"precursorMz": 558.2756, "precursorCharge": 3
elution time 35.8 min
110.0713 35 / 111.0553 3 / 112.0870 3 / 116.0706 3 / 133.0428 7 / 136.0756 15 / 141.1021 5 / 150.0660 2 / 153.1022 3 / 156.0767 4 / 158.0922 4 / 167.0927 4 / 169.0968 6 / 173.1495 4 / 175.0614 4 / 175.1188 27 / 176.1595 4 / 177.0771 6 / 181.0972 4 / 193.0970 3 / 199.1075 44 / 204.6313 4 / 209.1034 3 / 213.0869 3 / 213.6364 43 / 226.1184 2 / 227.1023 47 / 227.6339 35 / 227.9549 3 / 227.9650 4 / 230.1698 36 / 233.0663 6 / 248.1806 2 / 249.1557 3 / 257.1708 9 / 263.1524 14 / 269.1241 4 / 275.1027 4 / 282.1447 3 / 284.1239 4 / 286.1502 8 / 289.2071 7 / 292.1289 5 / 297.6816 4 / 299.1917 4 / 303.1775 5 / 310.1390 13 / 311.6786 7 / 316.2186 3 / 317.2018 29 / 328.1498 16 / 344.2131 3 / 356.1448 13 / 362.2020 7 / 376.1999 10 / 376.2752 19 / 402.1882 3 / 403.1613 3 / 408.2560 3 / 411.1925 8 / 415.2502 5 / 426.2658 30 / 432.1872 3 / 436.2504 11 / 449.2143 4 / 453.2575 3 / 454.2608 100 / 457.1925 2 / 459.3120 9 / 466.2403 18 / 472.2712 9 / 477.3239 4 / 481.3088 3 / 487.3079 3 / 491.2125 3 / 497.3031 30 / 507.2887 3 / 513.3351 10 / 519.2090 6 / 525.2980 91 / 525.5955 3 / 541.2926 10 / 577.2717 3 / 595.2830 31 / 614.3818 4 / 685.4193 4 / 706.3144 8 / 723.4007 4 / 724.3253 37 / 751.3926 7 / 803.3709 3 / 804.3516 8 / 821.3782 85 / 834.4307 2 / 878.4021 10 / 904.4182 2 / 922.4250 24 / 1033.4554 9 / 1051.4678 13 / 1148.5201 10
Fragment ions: 175.12: y1+ | 303.18: y2+ | 466.24: y3+ | 595.28: y4+ | 724.33: y5+ | 821.38: y6+ | 411.19: y6++ | 922.43: y7+ | 1051.47: y8+ | 1148.52: y9+ | 317.20: b1+ | 454.26: b2+ | 227.63: b2++ | 525.30: b3+ | 263.15: b3++ | 311.68: b4++ | 751.39: b5+ | 376.20: b5++ | 158.09: y1-NH3+ | 286.15: y2-NH3+ | 449.21: y3-NH3+ | 577.27: y4-H2O+ | 706.31: y5-H2O+ | 803.37: y6-H2O+ | 804.35: y6-NH3+ | 402.19: y6-H2O++ | 904.42: y7-H2O+ | 1033.46: y8-H2O+ | 436.25: b2-H2O+ | 507.29: b3-H2O+ | 834.43: b6-H2O+ | 289.21: a1+ | 426.27: a2+ | 497.30: a3+ | 723.40: a5+ | 141.10: internal-AP-CO | 169.10: internal-AP | 181.10: internal-TP-H2O | 199.11: internal-TP | 209.10: internal-HA | 227.10: internal-PE | 292.13: internal-YQ | 310.14: internal-PET-H2O | 328.15: internal-PET | 356.14: internal-PEE | 457.19: internal-ETPE | 519.21: internal-PEEY | 110.07: immonium H | 112.09: immonium R-NH3 | 136.08: immonium Y | 230.17: whole tag
Top candidate: (+229.16)-SHAPETPEEYQR [99%]
Formula: C69[13C]4H110N19[15N]O25; Share of listed intensity explained: 78%; Backbone bonds with an ion: 11 of 11

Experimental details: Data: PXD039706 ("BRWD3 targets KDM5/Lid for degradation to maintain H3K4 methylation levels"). Source species: Drosophila melanogaster. The study asks how the Cul4-DDB1 substrate receptor BRWD3 controls H3K4 methylation in Drosophila. Anti-HA immunoprecipitates from embryos expressing BRWD3-HA and from Oregon-R control embryos (three biological replicates each) were TMT-labelled, pooled and analysed together to find BRWD3 interactors. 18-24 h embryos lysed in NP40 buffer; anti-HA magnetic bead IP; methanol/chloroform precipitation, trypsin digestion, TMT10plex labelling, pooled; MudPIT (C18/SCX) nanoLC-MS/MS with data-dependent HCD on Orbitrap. Cleaved with trypsin. Peptides were fragmented with HCD and the spectra were recorded on Orbitrap Fusion.